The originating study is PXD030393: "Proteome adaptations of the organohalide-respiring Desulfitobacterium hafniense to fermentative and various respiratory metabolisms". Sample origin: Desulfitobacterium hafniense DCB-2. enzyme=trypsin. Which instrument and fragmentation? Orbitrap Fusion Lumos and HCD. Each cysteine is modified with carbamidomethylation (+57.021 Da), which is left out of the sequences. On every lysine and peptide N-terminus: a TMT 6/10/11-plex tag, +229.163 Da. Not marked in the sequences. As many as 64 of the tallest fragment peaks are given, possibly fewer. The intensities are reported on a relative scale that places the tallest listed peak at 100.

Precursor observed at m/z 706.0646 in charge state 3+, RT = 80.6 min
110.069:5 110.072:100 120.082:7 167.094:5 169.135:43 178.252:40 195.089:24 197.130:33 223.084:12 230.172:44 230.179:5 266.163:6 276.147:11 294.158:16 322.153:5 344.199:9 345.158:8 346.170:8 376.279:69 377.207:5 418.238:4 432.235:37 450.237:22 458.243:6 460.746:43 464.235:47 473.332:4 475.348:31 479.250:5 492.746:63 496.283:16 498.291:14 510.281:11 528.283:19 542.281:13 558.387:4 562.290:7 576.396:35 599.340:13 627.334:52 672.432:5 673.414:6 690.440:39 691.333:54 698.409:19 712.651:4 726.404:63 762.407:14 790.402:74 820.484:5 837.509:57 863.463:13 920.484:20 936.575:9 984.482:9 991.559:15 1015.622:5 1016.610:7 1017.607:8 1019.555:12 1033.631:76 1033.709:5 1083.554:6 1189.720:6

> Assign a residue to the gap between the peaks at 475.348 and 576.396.
Gap of 101.048 observed, consistent with residue mass 101.048 for threonine (T).

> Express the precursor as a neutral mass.
That works out to 2115.172 Da: (m/z − 1.00728) × 3.

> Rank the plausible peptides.
M(ox)GQEVHGVPVFNTVK
Assignment confidence: firm, 99%

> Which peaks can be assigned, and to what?
y1	376.28
y2	475.35
y3	576.40
y4	690.44
y5	837.51
y6	936.58
y7	1033.63
y9	1189.72
b1	377.21
b3	562.29
b4	691.33
b5	790.40
b6 2+	464.24
b7	984.48
b7 2+	492.75
b8	1083.55
b8 2+	542.28
y3-H2O	558.39
y4-H2O	672.43
y4-NH3	673.41
y5-NH3	820.48
y7-H2O	1015.62
y7-NH3	1016.61
b3-CH4SO	498.29
b4-CH4SO	627.33
b5-CH4SO	726.40
b6-CH4SO	863.46
b7-CH4SO	920.48
b8-CH4SO	1019.56
a5	762.41
int. HG-CO	167.09
int. VP-CO	169.14
int. HG	195.09
int. VP	197.13
int. VHG	294.16
int. PVF	344.20
int. PVFN	458.24
Imm-H	110.07
Imm-F	120.08
tag ion	230.17
y7-NH3 isotope	1017.61

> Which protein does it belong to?
CoA-binding domain protein (Dhaf_3087, B8G049), residues 44 to 58.

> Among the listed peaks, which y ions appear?
y1, y2, y3, y4, y5, y6, y7 and y9.